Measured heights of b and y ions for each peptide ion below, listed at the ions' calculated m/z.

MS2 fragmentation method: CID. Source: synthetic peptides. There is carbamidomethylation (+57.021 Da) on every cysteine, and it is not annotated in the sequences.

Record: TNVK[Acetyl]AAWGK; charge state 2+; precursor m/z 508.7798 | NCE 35
147.113 2 y1+
204.134 25 y2+
216.098 57 b2+
315.166 28 b3+
390.214 46 y3+
401.235 31 y7++
458.256 12 y8++
461.251 31 y4+
485.272 29 b4+
532.288 70 y5+
556.309 14 b5+
627.346 27 b6+
702.393 100 y6+
801.462 95 y7+
813.425 26 b7+
870.447 10 b8+
915.505 2 y8+

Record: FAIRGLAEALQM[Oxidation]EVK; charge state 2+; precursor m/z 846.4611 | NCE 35
488.298 25 b4+
585.835 25 b11++
650.318 25 y5+
658.404 50 b6+
659.353 50 b12++
723.874 50 b13++
729.441 50 b7+
773.408 50 b14++
834.439 50 y7+
858.483 100 b8+
929.520 50 b9+
1042.604 100 b10+
1170.663 100 b11+
1446.741 50 b13+
1545.809 25 b14+

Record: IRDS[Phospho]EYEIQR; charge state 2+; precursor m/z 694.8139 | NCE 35
270.192 20 b2+
303.178 23 y2+
341.134 2 b5++
354.687 2 y5++
385.219 62 b3+
416.262 84 y3+
419.209 8 y6++
487.187 5 b7++
502.708 14 y7++
543.729 6 b8++
545.304 46 y4+
552.218 25 b4+
560.221 7 y8++
607.758 8 b9++
638.272 41 y9++
681.260 14 b5+
708.367 68 y5+
837.410 100 y6+
844.324 21 b6+
973.366 57 b7+
1004.408 45 y7+
1086.450 38 b8+
1119.435 13 y8+
1214.509 16 b9+

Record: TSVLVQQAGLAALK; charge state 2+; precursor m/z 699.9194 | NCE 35
260.197 5 y2+
288.155 7 b3+
331.234 14 y3+
401.239 12 b4+
402.271 18 y4+
499.803 1 y10++
500.308 19 b5+
515.355 9 y5+
556.345 7 y11++
572.377 27 y6+
605.880 20 y12++
628.366 7 b6+
643.414 100 y7+
756.425 9 b7+
771.472 26 y8+
827.462 13 b8+
884.484 6 b9+
899.531 76 y9+
997.568 11 b10+
998.599 41 y10+
1068.605 18 b11+
1111.683 22 y11+
1139.642 11 b12+
1210.752 2 y12+
1252.726 9 b13+

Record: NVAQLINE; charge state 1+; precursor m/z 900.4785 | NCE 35
285.156 2 b3+
413.214 7 b4+
488.271 5 y4+
526.298 44 b5+
616.330 13 y5+
639.382 100 b6+
687.367 15 y6+
753.425 28 b7+
786.436 1 y7+

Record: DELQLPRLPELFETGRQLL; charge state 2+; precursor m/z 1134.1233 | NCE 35
486.219 1 b4+
586.367 1 y5+
599.304 1 b5+
687.415 15 y6+
816.457 2 y7+
834.975 12 y14++
852.457 6 b7+
891.517 4 y15++
948.005 13 b16++
955.547 6 y16++
963.526 5 y8+
965.541 4 b8+
1012.089 70 y17++
1068.576 12 b18++
1076.610 100 y9+
1191.637 14 b10+
1302.705 21 y11+
1304.721 3 b11+
1415.789 9 y12+
1451.789 4 b12+
1580.832 15 b13+
1681.880 1 b14+
1738.901 1 b15+

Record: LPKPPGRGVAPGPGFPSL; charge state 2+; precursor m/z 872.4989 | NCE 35
316.187 8 y3+
339.239 8 b3+
436.292 1 b4+
463.255 2 y4+
564.338 1 b12++
617.329 9 y6+
641.375 2 b14++
654.857 4 y14++
674.351 4 y7+
703.383 100 y15++
714.909 74 b15++
746.467 2 b7+
763.436 10 b16++
767.430 86 y16++
771.404 55 y8+
806.952 12 b17++
815.957 17 y17++
842.441 16 y9+
902.557 15 b9+
973.594 58 b10+
998.531 1 y11+
1070.647 2 b11+
1127.668 8 b12+
1211.653 3 y13+
1281.743 2 b14+
1308.706 10 y14+
1405.759 50 y15+
1428.811 16 b15+
1533.854 3 y16+

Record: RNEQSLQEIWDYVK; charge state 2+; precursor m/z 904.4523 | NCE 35
400.194 9 b3+
409.245 40 y3+
428.717 2 b7++
476.742 1 y7++
493.239 14 b8++
524.271 20 y4+
528.253 10 b4+
540.772 7 y8++
549.781 6 b9++
597.314 4 y9++
615.284 12 b5+
640.830 2 y10++
642.820 19 b10++
700.334 29 b11++
704.859 2 y11++
710.351 47 y5+
728.369 25 b6+
769.380 16 y12++
781.865 25 b12++
823.435 29 y6+
826.402 2 y13++
831.400 12 b13++
856.427 42 b7+
952.477 9 y7+
985.470 71 b8+
1080.536 8 y8+
1098.554 96 b9+
1193.620 7 y9+
1280.652 4 y10+
1284.633 30 b10+
1399.660 100 b11+
1408.711 8 y11+
1537.753 3 y12+
1562.723 40 b12+
1651.796 2 y13+
1661.792 33 b13+

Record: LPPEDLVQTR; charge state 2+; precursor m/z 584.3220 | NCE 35
211.144 11 b2+
276.167 1 y2+
404.225 4 y3+
437.239 2 b4+
479.254 34 y8++
503.294 4 y4+
527.780 100 y9++
552.266 4 b5+
616.378 4 y5+
665.350 2 b6+
731.405 5 y6+
764.419 4 b7+
860.447 2 y7+
892.477 2 b8+
957.500 89 y8+

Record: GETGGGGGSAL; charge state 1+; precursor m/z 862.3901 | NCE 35
404.214 6 y5+
459.183 6 b6+
461.235 14 y6+
516.205 11 b7+
518.257 17 y7+
573.226 17 b8+
575.278 31 y8+
660.258 43 b9+
676.326 83 y9+
731.295 100 b10+

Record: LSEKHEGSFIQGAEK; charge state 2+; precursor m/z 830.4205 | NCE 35
276.155 3 y2+
330.166 3 b3+
347.193 5 y3+
391.196 1 b7++
404.214 12 y4+
440.232 3 y8++
458.261 8 b4+
508.246 2 b9++
532.273 8 y5+
533.264 2 y10++
564.788 2 b10++
595.320 3 b5+
601.794 31 y11++
628.817 7 b11++
645.357 12 y6+
657.328 7 b12++
665.841 21 y12++
692.846 3 b13++
724.362 29 b6+
730.362 13 y13++
757.368 29 b14++
773.878 16 y14++
781.384 7 b7+
792.425 12 y7+
868.416 6 b8+
879.457 11 y8+
936.479 61 y9+
1015.484 8 b9+
1065.521 56 y10+
1128.568 19 b10+
1202.580 100 y11+
1256.627 16 b11+
1313.648 7 b12+
1330.675 3 y12+
1384.686 7 b13+
1513.728 4 b14+

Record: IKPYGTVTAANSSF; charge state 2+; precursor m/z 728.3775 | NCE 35
242.186 17 b2+
253.118 11 y2+
339.239 1 b3+
340.150 4 y3+
380.224 1 b7++
454.193 8 y4+
466.266 4 b9++
501.785 3 b10++
502.302 8 b4+
525.230 13 y5+
558.806 7 b11++
559.324 4 b5+
596.267 19 y6+
602.322 13 b12++
645.838 67 b13++
660.372 10 b6+
671.836 16 y13++
697.315 45 y7+
759.440 28 b7+
796.384 9 y8+
860.488 22 b8+
897.431 4 y9+
931.525 30 b9+
954.453 8 y10+
1002.562 33 b10+
1116.605 25 b11+
1117.516 13 y11+
1203.637 19 b12+
1214.569 100 y12+
1290.669 5 b13+

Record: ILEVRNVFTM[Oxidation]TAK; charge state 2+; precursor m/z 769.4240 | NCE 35
567.281 17 y5+
591.819 100 y10++
610.329 17 b10++
611.388 50 b5+
656.340 17 y11++
714.349 17 y6+
824.499 50 b7+
971.567 67 b8+
1072.615 33 b9+
1391.735 33 b12+